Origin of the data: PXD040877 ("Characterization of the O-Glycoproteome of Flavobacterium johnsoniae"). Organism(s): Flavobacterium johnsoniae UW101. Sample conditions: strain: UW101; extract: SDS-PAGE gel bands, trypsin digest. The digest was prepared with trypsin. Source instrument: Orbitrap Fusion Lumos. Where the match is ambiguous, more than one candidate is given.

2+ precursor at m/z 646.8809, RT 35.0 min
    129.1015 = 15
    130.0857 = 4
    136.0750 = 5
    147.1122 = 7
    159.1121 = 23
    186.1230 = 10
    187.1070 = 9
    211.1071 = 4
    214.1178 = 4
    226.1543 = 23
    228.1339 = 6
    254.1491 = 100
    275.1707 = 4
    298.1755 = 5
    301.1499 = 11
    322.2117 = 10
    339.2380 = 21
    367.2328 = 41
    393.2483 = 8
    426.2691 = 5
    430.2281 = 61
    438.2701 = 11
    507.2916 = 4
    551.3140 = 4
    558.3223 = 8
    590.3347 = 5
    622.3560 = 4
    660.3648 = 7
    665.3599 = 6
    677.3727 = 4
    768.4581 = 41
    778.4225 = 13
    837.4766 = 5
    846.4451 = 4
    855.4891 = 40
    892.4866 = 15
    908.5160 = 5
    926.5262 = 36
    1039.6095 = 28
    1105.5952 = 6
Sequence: [Delta:H(2)C(2)]-INLASPLKPGEK
Confidence: more likely than not
Runners-up: none in contention
Neutral mass: 1291.747 Da
Fragment matches:
    129.1015 = 15 y1-H2O
    130.0857 = 4 y1-NH3
    136.0750 = 5 unassigned
    147.1122 = 7 y1
    159.1121 = 23 unassigned
    186.1230 = 10 unassigned
    187.1070 = 9 unassigned
    211.1071 = 4 unassigned
    214.1178 = 4 unassigned
    226.1543 = 23 a2
    228.1339 = 6 internal-NL
    254.1491 = 100 b2
    275.1707 = 4 unassigned
    298.1755 = 5 internal-SPL
    301.1499 = 11 unassigned
    322.2117 = 10 unassigned
    339.2380 = 21 a3
    367.2328 = 41 b3
    393.2483 = 8 unassigned
    426.2691 = 5 internal-SPLK
    430.2281 = 61 y4
    438.2701 = 11 b4
    507.2916 = 4 b5-H2O
    551.3140 = 4 unassigned
    558.3223 = 8 y5
    590.3347 = 5 unassigned
    622.3560 = 4 b6
    660.3648 = 7 unassigned
    665.3599 = 6 unassigned
    677.3727 = 4 unassigned
    768.4581 = 41 y7
    778.4225 = 13 unassigned
    837.4766 = 5 y8-H2O
    846.4451 = 4 unassigned
    855.4891 = 40 y8
    892.4866 = 15 unassigned
    908.5160 = 5 y9-H2O
    926.5262 = 36 y9
    1039.6095 = 28 y10
    1105.5952 = 6 unassigned